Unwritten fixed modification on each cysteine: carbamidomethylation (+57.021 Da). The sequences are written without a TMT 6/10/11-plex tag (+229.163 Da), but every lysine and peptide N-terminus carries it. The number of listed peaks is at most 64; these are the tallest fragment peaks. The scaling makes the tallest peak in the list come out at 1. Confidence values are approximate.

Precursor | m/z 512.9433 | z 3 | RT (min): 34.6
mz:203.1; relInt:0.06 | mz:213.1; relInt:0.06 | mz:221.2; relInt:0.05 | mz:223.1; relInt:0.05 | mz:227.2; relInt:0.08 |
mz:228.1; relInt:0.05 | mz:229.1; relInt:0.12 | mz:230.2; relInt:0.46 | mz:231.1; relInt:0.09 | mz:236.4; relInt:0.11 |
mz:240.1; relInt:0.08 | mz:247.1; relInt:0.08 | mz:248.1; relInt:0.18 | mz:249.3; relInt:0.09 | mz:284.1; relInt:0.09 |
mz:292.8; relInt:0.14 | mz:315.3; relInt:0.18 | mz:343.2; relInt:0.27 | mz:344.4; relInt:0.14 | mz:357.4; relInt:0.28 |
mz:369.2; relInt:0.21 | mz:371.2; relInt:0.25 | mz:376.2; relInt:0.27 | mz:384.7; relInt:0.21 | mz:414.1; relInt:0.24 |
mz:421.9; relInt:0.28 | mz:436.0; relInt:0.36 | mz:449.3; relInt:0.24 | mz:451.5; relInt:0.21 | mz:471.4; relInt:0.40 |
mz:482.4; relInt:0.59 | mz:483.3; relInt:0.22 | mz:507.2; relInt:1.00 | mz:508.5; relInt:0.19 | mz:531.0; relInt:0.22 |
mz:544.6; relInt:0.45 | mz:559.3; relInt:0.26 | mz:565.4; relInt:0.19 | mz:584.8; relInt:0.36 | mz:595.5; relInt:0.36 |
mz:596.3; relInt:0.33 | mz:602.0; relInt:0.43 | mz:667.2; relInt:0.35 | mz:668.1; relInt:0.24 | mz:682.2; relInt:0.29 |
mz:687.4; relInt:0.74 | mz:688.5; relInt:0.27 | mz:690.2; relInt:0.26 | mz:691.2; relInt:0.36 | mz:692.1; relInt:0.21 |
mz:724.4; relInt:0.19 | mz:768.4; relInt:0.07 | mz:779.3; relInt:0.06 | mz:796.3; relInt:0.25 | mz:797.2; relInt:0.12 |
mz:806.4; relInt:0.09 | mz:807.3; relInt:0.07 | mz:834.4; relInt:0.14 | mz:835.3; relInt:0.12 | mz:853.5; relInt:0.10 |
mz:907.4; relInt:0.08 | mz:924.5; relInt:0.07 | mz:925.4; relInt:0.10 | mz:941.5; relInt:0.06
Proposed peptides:
#1 RLLEEAFNCR | 99%
Modified residues: only the fixed ones
Chemical formula: C63[13C]4H110N19[15N]O19S
Precursor error: -0.0 ppm
Intensity explained: 41%
Backbone bonds with an ion: 7 of 9
Protein's organism: Mus musculus
Order not shown by the fragments: R1-L3
Assignments: {"371.2": "b4++", "436.0": "b5++", "449.3": "y3", "471.4": "b6++ or a2", "482.4": "b2-NH3", "483.3": "b2-NH3 M+1", "507.2": "parent-H2O+++", "544.6": "b7++", "595.5": "b3-NH3", "602.0": "b8++", "667.2": "y5", "682.2": "b9++", "724.4": "b4-NH3", "779.3": "y6-NH3", "796.3": "y6", "797.2": "y6 M+1", "907.4": "y7-H2O", "924.5": "b6-NH3", "925.4": "y7", "941.5": "b6"}

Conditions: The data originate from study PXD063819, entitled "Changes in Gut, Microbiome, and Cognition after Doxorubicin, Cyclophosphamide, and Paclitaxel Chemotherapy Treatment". The sample analysed here came from Mus musculus. Mice were treated with chemotherapy (doxorubicin, cyclophosphamide and paclitaxel) to relate intestinal inflammation, gut microbiome changes and cognitive changes. Proteins were quantified in one TMT multiplex combining treated and control samples, split into basic-pH super-fractions. The digestion used trypsin. Measurements were performed with Orbitrap Eclipse as the instrument. Expect fragment mass errors of up to 0.5 m/z.